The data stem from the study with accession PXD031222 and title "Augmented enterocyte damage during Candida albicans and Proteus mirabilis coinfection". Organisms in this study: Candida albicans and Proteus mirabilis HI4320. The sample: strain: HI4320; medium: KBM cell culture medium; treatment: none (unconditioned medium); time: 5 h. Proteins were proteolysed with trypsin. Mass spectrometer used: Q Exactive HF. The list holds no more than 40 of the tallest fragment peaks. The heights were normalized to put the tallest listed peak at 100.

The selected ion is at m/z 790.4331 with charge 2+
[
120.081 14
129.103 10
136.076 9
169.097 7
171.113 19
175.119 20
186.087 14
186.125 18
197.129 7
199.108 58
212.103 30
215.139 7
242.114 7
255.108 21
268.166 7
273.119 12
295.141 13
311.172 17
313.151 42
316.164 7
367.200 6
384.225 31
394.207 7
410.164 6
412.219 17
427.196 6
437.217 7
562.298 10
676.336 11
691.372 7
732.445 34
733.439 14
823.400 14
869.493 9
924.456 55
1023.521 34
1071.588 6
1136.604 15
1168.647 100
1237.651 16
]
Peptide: TPNVPTTHPFIVTR - 99%
Formula: C72H114N20O20; Calculated monoisotopic mass: 1578.8518 Da; Error: -0.1 ppm; Matched intensity: 58%; Bond coverage: 7 of 13; Source protein: 3-mercaptopyruvate sulfurtransferase (sseA, B4ESW3); Location: 137-150; Precursor neutral mass: 1578.852 Da; Residues the ladder does not order: T1-P2, P9-T13
Annotation: Imm-F = 120.081, a(2) = 171.113, y(1) = 175.119, int. VP = 197.129, b(2) = 199.108, int. PN = 212.103, b(3)-H2O = 295.141, int. PNV = 311.172, b(3) = 313.151, a(4) = 384.225, b(4)-H2O = 394.207, b(4) = 412.219, int. PTTH = 437.217, y(6) = 732.445, y(7) = 869.493, y(9) = 1071.588, y(10) = 1168.647
Further peaks fit a co-eluting peptide: ANSATLVTFNTQTGR [z=2] - b(2) = 186.087, b(3) = 273.119, y(5) = 562.298, y(6) = 676.336, y(7) = 823.400, y(8) = 924.456, y(9) = 1023.521, y(10) = 1136.604, y(11) = 1237.651